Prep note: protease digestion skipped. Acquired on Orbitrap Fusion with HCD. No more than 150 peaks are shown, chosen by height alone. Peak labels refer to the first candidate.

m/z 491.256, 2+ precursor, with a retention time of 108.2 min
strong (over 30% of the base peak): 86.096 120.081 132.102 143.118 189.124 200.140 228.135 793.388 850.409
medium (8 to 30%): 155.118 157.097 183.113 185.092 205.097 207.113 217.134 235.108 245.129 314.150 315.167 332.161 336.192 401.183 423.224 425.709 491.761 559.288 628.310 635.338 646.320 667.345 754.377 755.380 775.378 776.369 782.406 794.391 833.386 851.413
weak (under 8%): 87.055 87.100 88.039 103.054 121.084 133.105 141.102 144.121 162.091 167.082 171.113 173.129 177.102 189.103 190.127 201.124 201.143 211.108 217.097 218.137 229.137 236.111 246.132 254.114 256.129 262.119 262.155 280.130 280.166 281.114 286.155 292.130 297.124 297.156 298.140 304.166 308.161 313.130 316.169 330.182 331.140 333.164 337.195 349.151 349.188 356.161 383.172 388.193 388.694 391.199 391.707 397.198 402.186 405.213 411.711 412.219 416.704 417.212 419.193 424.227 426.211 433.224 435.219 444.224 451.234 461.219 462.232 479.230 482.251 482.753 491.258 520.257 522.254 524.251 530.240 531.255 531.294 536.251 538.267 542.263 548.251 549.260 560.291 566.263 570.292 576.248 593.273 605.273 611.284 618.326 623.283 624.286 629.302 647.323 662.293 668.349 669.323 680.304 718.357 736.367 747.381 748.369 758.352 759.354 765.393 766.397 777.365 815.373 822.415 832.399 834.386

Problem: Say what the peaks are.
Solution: 132.102 is y1+, 189.124 is y2+, 336.192 is y3+, 423.224 is y4+, 570.292 is y5+, 667.345 is y6+, 754.377 is y7+, 228.135 is b2+, 315.167 is b3+, 412.219 is b4+, 559.288 is b5+, 646.320 is b6+, 793.388 is b7+, 850.409 is b8+, 171.113 is y2-H2O+, 405.213 is y4-H2O+, 736.367 is y7-H2O+, 211.108 is b2-NH3+, 297.156 is b3-H2O+, 298.140 is b3-NH3+, 542.263 is b5-NH3+, 628.310 is b6-H2O+, 775.378 is b7-H2O+, 776.369 is b7-NH3+, 832.399 is b8-H2O+, 833.386 is b8-NH3+, 87.055 is a1+, 200.140 is a2+, 531.294 is a5+, 618.326 is a6+, 765.393 is a7+, 822.415 is a8+, 482.251 is prec-H2O++, 491.258 is prec++, 157.097 is internal SP-CO, 167.082 is internal SP-H2O, 173.129 is internal IS-CO, 177.102 is internal FG-CO, 183.113 is internal IS-H2O, 185.092 is internal SP, 201.124 is internal IS, 205.097 is internal FG, 207.113 is internal FS-CO, 217.097 is internal FS-H2O, 217.134 is internal PF-CO, 235.108 is internal FS, 245.129 is internal PF, 292.130 is internal SFG, 314.150 is internal SPF-H2O, 332.161 is internal SPF, 419.193 is internal SPFS, 479.230 is internal PFSF, 536.251 is internal PFSFG, 86.096 is Imm-L/I, 120.081 is Imm-F, 87.100 is Imm-L/I isotope, 121.084 is Imm-F isotope, 133.105 is y1+ isotope, 190.127 is y2+ isotope, 201.143 is a2+ isotope, 218.137 is internal PF-CO isotope, 229.137 is b2+ isotope, 236.111 is internal FS isotope, 246.132 is internal PF isotope, 316.169 is b3+ isotope, 333.164 is internal SPF isotope, 337.195 is y3+ isotope, 424.227 is y4+ isotope, 482.753 is prec-H2O++ isotope, 560.291 is b5+ isotope, 647.323 is b6+ isotope, 668.349 is y6+ isotope, 755.380 is y7+ isotope, 766.397 is a7+ isotope, 794.391 is b7+ isotope, 834.386 is b8-NH3+ isotope, 851.413 is b8+ isotope

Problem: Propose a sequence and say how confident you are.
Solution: NISPFSFGL
Confidence in the match: 0.99
Runners-up: none

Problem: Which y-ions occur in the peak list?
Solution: y1, y2, y3, y4, y5, y6 and y7.